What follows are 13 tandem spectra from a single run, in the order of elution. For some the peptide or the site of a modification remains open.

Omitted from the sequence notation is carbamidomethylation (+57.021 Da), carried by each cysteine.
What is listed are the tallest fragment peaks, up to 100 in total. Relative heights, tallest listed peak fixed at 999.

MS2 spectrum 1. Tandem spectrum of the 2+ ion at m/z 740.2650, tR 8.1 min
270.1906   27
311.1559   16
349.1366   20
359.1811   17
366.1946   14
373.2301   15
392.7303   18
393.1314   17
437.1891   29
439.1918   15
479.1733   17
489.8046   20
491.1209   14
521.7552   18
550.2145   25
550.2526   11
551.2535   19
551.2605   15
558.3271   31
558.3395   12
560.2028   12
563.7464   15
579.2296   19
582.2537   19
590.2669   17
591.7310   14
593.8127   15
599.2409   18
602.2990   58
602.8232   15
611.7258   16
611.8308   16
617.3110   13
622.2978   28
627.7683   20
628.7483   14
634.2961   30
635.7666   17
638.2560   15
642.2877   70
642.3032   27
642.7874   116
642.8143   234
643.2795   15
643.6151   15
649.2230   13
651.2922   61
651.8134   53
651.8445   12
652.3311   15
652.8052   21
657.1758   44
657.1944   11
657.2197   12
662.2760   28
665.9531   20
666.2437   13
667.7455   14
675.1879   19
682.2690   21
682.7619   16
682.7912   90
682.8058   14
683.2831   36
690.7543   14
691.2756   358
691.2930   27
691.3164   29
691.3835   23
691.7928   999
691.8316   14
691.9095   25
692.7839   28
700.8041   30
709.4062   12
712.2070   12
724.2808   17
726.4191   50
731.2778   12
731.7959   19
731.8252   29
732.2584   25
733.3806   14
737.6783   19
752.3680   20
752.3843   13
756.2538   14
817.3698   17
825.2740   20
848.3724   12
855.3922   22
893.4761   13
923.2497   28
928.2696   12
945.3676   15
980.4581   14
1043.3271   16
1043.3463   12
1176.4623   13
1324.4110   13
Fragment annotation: -
Putative peptide: none found

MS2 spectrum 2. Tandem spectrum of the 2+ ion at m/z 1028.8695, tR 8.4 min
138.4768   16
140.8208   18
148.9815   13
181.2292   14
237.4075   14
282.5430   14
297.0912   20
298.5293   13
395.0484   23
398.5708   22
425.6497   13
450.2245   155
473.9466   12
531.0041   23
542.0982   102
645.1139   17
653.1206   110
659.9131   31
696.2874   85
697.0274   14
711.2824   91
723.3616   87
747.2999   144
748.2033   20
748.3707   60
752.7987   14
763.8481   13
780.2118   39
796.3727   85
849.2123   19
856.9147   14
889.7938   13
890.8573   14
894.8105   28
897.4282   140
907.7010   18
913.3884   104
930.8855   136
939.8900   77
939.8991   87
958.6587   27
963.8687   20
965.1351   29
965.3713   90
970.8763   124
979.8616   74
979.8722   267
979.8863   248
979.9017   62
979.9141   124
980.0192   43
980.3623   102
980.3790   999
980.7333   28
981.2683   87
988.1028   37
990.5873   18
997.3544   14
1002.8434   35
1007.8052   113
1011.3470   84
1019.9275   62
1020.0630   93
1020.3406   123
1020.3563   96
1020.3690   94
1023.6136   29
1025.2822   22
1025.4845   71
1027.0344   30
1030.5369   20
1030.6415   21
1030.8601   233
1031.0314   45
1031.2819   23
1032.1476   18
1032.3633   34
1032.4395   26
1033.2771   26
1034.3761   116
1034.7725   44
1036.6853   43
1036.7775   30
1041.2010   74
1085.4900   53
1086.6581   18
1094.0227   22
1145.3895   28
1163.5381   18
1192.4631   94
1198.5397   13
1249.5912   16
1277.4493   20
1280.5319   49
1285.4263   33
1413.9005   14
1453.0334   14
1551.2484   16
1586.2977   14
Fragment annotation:
| m/z | ion |
|---|---|
| 450.2245 | y4 |
| 796.3727 | y8 |
| 897.4282 | y9 +T |
| 1025.4845 | y10 +Q |
| 1192.4631 | y11 +S(ph) |
| 889.7938 | b16-17^2+ |
| 979.8722 | p-98^2+ |
| 1020.3563 | p-17^2+ |
Putative peptide: S(ph)RTGS(ph)ESS(ph)QTGTSTTSSR
Confidence in the match: speculative
Close rivals: S(ph)RTGSES(ph)S(ph)QTGTSTTSSR (speculative); S(ph)RT(ph)GSESS(ph)QTGTSTTSSR (speculative)
Positional isomers that this scan does not fully resolve.

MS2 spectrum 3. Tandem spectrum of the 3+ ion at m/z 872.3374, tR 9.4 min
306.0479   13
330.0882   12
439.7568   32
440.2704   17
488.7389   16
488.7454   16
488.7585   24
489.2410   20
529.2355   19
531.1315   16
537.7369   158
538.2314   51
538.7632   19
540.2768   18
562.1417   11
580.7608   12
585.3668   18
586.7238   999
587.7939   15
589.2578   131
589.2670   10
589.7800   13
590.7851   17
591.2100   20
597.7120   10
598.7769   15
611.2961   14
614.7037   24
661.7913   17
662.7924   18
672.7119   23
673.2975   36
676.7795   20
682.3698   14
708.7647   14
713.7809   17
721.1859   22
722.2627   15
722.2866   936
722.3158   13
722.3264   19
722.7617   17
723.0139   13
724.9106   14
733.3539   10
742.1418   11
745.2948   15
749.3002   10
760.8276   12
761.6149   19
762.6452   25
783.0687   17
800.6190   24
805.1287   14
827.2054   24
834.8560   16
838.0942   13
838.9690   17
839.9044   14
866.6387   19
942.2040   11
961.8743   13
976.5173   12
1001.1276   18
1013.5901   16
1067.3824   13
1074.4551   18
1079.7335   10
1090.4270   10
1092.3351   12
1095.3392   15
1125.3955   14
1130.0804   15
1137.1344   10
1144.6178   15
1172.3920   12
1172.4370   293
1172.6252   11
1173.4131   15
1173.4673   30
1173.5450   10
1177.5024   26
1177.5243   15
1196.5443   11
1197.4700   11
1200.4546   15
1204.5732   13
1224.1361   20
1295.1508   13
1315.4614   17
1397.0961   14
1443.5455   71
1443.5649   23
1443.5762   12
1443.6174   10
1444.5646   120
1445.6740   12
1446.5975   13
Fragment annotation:
| m/z | ion |
|---|---|
| 529.2355 | b4 |
Putative peptide: NEERDSDTDSDPGHTS(ph)ENWGER via the M+2 peak
Confidence in the match: speculative
Close rivals: NEERDSDTDS(ph)DPGHTSENWGER via the M+2 peak (speculative); NEERDS(ph)DTDSDPGHTSENWGER via the M+2 peak (speculative)
Positional isomers that this scan does not fully resolve.

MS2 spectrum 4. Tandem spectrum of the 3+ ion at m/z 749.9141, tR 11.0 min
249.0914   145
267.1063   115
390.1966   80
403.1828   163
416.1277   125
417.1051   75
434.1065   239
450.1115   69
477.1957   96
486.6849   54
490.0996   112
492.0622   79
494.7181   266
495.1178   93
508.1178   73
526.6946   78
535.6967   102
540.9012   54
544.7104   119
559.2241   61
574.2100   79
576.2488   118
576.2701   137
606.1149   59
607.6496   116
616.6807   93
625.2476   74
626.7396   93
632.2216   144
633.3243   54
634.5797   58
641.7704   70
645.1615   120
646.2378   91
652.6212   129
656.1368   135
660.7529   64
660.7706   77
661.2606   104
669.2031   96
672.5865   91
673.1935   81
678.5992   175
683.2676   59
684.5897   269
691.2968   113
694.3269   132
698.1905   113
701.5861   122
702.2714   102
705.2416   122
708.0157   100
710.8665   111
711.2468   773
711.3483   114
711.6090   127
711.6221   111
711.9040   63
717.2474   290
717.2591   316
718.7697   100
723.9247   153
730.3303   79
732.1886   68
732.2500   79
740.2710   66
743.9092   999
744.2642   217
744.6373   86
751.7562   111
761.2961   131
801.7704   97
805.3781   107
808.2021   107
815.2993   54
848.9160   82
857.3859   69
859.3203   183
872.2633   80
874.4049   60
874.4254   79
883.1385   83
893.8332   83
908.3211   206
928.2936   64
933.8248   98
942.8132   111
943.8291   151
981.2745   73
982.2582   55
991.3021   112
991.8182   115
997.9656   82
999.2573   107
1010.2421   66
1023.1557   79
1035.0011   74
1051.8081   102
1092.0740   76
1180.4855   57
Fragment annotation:
| m/z | ion |
|---|---|
| 390.1966 | y3 +NEK |
| 633.3243 | y5 +DK |
| 805.3781 | y7 +GD |
| 403.1828 | y7^2+ |
| 486.6849 | y8^2+ +S(ph) |
| 625.2476 | y10^2+ +YN |
| 660.7529 | y11^2+ +A |
| 801.7704 | y13^2+ +S(ph)D |
| 991.3021 | y16^2+ +S(ph)PD |
| 267.1063 | b2 +EH |
| 434.1065 | b3 +S(ph) |
| 999.2573 | b8 |
| 808.2021 | b13^2+ |
| 730.3303 | y6-18 |
| 874.4049 | y8-98 |
| 494.7181 | y9-98^2+ |
| 576.2488 | y10-98^2+ |
| 673.1935 | b11-98^2+ |
| 717.2474 | p-98^3+ |
| 743.9092 | p-18^3+ |
Putative peptide: EHS(ph)PDS(ph)DAYNS(ph)GDDKNEK
Confidence in the match: good
Close rivals: EHS(ph)PDS(ph)DAY(ph)NSGDDKNEK (speculative)
Positional isomers that this scan does not fully resolve.

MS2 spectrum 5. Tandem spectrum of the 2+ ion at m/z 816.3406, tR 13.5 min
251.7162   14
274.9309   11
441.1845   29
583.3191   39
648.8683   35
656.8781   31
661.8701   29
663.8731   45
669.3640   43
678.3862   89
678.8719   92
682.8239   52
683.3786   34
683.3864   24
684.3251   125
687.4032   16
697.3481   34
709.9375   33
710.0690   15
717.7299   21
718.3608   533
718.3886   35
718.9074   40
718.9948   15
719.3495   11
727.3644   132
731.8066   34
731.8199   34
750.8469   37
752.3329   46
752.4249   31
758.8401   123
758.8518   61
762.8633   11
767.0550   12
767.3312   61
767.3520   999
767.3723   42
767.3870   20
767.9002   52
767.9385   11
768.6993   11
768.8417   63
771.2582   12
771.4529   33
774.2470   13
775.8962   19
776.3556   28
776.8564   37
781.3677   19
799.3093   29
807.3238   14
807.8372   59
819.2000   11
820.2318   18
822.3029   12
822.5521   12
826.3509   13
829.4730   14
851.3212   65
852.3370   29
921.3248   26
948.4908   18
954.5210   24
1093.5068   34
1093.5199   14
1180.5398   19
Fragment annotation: -
Putative peptide: unidentified

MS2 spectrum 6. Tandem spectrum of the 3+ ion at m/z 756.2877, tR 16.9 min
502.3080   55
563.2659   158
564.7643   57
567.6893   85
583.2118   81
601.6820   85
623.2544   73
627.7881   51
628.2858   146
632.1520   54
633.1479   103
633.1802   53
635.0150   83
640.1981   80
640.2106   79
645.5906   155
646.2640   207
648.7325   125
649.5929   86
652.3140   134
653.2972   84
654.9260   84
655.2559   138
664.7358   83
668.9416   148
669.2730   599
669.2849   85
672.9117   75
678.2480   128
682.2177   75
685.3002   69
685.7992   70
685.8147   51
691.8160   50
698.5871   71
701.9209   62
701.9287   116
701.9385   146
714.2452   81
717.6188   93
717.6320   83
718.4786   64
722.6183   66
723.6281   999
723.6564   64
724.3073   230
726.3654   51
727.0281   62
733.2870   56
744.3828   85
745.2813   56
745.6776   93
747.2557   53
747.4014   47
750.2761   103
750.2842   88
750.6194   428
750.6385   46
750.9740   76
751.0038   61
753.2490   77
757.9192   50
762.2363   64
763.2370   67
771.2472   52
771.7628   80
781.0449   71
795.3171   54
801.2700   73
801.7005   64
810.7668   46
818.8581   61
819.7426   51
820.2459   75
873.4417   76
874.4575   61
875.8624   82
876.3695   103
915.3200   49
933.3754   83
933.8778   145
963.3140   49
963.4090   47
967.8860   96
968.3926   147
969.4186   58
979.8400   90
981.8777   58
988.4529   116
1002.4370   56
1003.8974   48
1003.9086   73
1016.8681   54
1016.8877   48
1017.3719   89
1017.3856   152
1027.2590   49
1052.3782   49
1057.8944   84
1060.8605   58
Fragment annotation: -
Putative peptide: unknown

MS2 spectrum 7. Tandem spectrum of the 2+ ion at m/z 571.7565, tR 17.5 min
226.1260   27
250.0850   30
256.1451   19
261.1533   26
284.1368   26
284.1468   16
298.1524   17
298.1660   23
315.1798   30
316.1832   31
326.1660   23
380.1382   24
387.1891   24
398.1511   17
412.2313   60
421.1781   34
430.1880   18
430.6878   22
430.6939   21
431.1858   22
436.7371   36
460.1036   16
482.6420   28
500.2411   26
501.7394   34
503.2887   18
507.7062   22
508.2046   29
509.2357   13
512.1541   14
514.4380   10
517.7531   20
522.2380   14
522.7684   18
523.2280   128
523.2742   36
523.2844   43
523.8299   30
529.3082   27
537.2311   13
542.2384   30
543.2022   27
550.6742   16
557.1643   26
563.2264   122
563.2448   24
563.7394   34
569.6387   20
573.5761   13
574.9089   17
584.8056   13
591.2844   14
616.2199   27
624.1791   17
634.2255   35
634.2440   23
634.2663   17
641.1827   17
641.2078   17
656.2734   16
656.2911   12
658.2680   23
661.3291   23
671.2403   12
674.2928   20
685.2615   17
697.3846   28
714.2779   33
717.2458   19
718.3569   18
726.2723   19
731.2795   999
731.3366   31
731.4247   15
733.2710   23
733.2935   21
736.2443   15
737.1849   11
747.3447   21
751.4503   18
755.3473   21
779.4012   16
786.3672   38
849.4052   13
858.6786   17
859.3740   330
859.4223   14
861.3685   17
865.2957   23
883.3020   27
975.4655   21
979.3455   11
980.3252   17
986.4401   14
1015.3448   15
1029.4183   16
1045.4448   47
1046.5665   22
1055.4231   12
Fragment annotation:
| m/z | ion |
|---|---|
| 634.2255 | y4 |
| 731.2795 | y5 +P |
| 859.3740 | y6 +K |
| 430.1880 | y6^2+ |
| 1045.4448 | y7 +W |
| 523.2280 | y7^2+ |
| 284.1368 | b2 +PW |
| 412.2313 | b3 +K |
| 616.2199 | y4-18 |
| 421.1781 | y6-18^2+ |
| 256.1451 | a2 |
| 522.7684 | p-98^2+ |
| 563.2448 | p-17^2+ |
| 315.1798 | WK internal |
| 557.1643 | PSY(ph)E internal |
Putative peptide: PWKPSY(ph)ER
Confidence in the match: good
Close rivals: none close

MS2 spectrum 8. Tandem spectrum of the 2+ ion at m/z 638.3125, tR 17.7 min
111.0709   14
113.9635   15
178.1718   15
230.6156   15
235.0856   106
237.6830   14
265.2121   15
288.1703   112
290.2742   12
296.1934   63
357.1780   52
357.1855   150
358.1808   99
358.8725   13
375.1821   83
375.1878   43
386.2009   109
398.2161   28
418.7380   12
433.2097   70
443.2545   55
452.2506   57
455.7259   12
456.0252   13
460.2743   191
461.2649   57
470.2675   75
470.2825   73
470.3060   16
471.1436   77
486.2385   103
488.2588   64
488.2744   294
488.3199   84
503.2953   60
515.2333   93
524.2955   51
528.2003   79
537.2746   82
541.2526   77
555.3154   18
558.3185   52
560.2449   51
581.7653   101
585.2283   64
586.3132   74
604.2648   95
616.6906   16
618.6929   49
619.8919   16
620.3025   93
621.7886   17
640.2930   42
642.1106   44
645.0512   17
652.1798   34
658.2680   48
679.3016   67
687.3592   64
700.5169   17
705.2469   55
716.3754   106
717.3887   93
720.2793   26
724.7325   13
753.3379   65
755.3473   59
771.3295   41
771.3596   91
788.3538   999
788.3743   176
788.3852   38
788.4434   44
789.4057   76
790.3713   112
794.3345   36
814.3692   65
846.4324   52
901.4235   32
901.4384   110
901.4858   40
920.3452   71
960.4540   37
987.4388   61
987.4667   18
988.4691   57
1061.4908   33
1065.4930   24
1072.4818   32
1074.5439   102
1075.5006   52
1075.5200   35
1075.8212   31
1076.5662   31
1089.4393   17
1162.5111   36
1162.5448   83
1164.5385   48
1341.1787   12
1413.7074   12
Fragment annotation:
| m/z | ion |
|---|---|
| 433.2097 | y4 |
| 604.2648 | y6 +GN |
| 788.3538 | y8 +PS |
| 901.4384 | y9 +L |
| 988.4691 | y10 +S |
| 1075.5006 | y11 +S |
| 1162.5448 | y12 +S |
| 581.7653 | y12^2+ |
| 375.1878 | b4 |
| 488.2744 | b5 +L |
| 1072.4818 | b11 |
| 771.3295 | y8-17 |
| 357.1780 | b4-18 |
| 470.2675 | b5-18 |
| 460.2743 | a5 |
| 585.2283 | PSGNNN(deam) internal |
Putative peptide: ISSSLPSGNNN(deam)GK
Confidence in the match: fair
Close rivals: ISSSLPSGNN(deam)NGK (speculative)
Positional isomers that this scan does not fully resolve.

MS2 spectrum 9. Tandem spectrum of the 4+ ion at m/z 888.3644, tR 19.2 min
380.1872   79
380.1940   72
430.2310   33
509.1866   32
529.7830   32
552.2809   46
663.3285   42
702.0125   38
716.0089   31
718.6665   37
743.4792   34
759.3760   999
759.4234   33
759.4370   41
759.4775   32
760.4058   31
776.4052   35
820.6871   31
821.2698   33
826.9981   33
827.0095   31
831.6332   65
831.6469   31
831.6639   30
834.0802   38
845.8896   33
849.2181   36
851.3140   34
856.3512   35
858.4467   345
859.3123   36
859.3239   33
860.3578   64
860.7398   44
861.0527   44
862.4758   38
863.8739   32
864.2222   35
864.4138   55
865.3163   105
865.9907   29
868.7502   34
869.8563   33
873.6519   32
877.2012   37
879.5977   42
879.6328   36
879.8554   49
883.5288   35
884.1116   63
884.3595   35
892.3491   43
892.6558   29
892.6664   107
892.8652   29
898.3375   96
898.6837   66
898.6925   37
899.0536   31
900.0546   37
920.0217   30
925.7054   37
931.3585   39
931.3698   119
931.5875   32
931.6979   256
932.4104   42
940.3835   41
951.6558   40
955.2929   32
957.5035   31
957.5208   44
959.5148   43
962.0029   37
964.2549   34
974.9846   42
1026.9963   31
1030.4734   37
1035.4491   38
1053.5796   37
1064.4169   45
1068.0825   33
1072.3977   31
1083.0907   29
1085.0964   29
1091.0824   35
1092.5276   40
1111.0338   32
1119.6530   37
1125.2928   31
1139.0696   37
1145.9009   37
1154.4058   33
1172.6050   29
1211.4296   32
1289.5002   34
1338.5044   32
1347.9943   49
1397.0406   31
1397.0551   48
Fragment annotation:
| m/z | ion |
|---|---|
| 759.3760 | y7 |
| 380.1940 | y7^2+ |
| 858.4467 | y8 +V |
| 957.5035 | y9 +V |
| 529.7830 | y10^2+ +T |
| 1154.4058 | b21^2+ |
| 1211.4296 | b22^2+ +N |
| 831.6332 | b23^3+ +A |
| 865.3163 | b24^3+ +T |
| 898.3375 | b25^3+ +V |
| 931.3585 | b26^3+ +V |
| 1145.9009 | b21-17^2+ |
| 1338.5044 | b25-17^2+ |
| 863.8739 | p-98^4+ |
| 884.1116 | p-17^4+ |
| 884.3595 | p-17^4+ isotope |
Putative peptide: S(ph)SSQRS(ph)PSPGPNHTSNSSNAS(ph)NATVVPQNSSAR
Confidence in the match: speculative
Close rivals: S(ph)SSQRSPS(ph)PGPNHTSNSSNAS(ph)NATVVPQNSSAR (speculative); S(ph)S(ph)SQRSPS(ph)PGPNHTSNSSNASNATVVPQNSSAR (speculative); S(ph)S(ph)SQRS(ph)PSPGPNHTSNSSNASNATVVPQNSSAR (speculative)
Positional isomers that this scan does not fully resolve.

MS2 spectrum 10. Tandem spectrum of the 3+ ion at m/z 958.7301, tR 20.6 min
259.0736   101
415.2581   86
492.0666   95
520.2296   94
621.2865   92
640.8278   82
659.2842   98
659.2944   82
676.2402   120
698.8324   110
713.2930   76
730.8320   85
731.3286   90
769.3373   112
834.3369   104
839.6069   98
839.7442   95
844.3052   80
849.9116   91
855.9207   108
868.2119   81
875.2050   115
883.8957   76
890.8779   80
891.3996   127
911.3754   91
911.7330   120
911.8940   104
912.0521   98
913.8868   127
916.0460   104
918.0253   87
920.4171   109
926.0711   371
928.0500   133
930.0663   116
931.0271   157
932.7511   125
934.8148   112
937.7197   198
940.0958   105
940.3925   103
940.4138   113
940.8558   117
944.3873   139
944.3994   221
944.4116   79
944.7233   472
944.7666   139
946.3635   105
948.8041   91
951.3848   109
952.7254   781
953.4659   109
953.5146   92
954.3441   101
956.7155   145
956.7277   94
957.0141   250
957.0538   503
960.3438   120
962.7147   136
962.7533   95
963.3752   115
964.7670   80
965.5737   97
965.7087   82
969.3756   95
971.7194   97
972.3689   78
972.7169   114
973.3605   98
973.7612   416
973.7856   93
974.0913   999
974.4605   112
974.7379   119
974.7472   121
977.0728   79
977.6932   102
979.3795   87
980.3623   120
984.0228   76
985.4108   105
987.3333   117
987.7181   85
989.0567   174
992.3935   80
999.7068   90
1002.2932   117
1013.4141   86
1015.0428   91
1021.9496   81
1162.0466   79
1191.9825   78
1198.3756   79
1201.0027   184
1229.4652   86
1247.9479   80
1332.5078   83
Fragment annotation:
| m/z | ion |
|---|---|
| 960.3438 | y7 |
| 1332.5078 | y11 |
| 951.3848 | b7 |
| 985.4108 | b18^2+ |
| 890.8779 | b16-17^2+ |
Putative peptide: WQM(ox)NPYDRGSAFAIGSDGLCCQS(ph)R via the M+2 peak
Confidence in the match: speculative
Close rivals: none close

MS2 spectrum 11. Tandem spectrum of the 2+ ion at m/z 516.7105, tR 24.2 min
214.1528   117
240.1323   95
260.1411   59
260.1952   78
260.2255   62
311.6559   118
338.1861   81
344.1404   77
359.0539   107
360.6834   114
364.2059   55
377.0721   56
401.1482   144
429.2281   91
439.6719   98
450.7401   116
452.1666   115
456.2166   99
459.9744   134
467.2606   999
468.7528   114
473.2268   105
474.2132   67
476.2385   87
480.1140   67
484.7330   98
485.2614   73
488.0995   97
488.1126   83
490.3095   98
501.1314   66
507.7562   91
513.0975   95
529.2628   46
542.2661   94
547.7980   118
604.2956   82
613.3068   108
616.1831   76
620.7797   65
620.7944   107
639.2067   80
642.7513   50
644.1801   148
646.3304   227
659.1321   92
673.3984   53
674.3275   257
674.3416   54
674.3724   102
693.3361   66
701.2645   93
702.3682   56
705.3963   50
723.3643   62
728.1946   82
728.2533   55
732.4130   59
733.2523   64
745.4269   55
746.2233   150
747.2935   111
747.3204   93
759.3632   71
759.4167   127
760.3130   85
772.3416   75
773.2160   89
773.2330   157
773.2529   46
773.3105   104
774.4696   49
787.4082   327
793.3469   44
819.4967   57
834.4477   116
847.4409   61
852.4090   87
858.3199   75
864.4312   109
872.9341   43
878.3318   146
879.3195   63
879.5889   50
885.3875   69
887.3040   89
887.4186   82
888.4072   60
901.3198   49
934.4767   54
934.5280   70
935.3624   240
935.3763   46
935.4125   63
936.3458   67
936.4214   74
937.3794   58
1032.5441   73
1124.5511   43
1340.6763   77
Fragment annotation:
| m/z | ion |
|---|---|
| 260.1952 | y2 +LK |
| 747.2935 | y5 +DY(ph)E |
| 878.3318 | y6 +M |
| 439.6719 | y6^2+ |
| 935.3624 | y7 +G |
| 401.1482 | b4 |
| 644.1801 | b5 +Y(ph) |
| 773.2160 | b6 +E |
| 616.1831 | a5 |
Putative peptide: PGMDY(ph)ELK
Confidence in the match: good
Close rivals: none close

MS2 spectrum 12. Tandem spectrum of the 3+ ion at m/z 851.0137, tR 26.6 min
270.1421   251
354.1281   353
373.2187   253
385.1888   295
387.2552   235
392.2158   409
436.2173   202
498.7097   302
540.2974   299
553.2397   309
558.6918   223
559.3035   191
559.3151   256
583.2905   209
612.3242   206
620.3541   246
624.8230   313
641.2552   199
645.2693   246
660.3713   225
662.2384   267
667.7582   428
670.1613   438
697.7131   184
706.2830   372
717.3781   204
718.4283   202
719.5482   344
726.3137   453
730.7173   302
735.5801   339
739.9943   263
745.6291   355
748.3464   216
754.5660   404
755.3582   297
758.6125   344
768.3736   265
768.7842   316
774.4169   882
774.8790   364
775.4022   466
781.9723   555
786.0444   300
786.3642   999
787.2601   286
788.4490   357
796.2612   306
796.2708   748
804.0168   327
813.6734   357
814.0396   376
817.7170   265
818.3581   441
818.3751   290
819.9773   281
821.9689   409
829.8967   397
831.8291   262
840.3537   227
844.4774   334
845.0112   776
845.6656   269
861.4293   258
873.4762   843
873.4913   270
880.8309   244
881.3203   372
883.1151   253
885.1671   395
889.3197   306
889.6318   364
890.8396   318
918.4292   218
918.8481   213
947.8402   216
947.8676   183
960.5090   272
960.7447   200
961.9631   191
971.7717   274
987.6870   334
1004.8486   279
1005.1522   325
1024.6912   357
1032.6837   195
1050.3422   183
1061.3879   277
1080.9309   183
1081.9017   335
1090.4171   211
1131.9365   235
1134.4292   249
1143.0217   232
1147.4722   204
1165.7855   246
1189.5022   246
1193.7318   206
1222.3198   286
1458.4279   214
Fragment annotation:
| m/z | ion |
|---|---|
| 373.2187 | y3 +TPR |
| 559.3151 | y5 +SV |
| 660.3713 | y6 +T |
| 717.3781 | y7 +G |
| 774.4169 | y8 +G |
| 873.4762 | y9 +V |
| 960.5090 | y10 +S |
| 553.2397 | b4 |
| 796.2708 | b12^2+ |
| 889.3197 | b14^2+ +SV |
| 1050.3422 | b8-18 |
| 730.7173 | b11-18^2+ |
| 787.2601 | b12-18^2+ |
| 947.8676 | b17-98^2+ |
| 1131.9365 | b20-17^2+ |
| 818.3581 | p-98^3+ |
| 845.0112 | p-18^3+ |
Putative peptide: KRTS(ph)S(ph)TCSNES(ph)LSVGGTSVTPR
Confidence in the match: speculative
Close rivals: KRTS(ph)STCS(ph)NES(ph)LSVGGTSVTPR (speculative); KRTSS(ph)TCS(ph)NES(ph)LSVGGTSVTPR (speculative); KRTS(ph)S(ph)TCS(ph)NESLSVGGTSVTPR (speculative)
Positional isomers that this scan does not fully resolve.

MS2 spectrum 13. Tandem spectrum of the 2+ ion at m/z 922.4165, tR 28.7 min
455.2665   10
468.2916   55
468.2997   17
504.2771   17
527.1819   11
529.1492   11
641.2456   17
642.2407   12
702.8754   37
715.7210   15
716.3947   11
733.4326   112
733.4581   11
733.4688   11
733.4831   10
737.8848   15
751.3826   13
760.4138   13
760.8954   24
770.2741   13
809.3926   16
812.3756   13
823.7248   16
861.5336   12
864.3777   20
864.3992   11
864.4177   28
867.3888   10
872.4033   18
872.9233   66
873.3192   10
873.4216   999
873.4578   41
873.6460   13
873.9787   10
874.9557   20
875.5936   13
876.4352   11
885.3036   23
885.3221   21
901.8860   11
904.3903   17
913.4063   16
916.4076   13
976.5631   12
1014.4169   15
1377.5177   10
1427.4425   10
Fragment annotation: -
Putative peptide: unknown

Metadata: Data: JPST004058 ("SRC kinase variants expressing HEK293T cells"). The sample derives from Homo sapiens. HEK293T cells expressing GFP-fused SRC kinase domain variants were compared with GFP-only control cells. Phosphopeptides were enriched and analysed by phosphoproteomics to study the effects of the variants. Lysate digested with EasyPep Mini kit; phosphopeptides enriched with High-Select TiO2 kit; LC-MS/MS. Sample details: strain: HEK293T; material: cell lysate; extract: TiO2 phosphopeptide enrichment. Enzyme used for proteolysis: trypsin.